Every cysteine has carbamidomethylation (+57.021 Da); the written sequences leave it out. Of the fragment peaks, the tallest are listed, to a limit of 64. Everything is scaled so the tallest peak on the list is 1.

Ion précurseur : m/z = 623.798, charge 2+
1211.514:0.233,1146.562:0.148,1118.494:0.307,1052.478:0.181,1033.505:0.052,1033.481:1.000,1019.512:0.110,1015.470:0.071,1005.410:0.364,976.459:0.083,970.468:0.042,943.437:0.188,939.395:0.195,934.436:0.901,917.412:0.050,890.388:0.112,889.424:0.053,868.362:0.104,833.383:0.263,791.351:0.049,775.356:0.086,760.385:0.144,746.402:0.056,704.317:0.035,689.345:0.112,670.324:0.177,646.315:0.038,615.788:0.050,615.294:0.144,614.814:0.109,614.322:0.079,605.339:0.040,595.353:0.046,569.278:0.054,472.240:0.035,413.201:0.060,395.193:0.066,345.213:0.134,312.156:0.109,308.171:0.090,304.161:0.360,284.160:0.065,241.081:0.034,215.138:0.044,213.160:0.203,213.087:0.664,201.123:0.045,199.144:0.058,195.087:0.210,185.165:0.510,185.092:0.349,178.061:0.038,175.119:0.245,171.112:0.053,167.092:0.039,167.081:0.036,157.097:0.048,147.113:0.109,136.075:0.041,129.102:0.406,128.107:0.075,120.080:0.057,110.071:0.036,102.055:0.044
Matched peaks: {"175.12": "y1 +R", "304.16": "y2 +E", "646.32": "y5 +NLD", "775.36": "y6 +E", "890.39": "y7 +D", "1005.41": "y8 +D", "1118.49": "y9 +L", "472.24": "b4", "943.44": "b8", "102.06": "Imm-E"}
Putative peptide: KLDDENLDER (99%)
PTMs: none
Formula: C50H83N15O22
Matched intensity: 18%
Observed mass: 1245.581 Da
Order taken from the database: N6-D8

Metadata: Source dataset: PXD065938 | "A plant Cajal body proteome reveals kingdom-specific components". Sample from Nicotiana benthamiana. Conditions of this sample: material: leaf nuclear fractions and isolated Cajal bodies; extract: fluorescence-activated sorted nuclei and particles, crosslink reversed; method: label-free, Orbitrap Exploris 480, top20 HCD; pooled peak list. For digestion, trypsin was used. Fragment m/z values are singly charged equivalents where a charge could be assigned, and as recorded otherwise.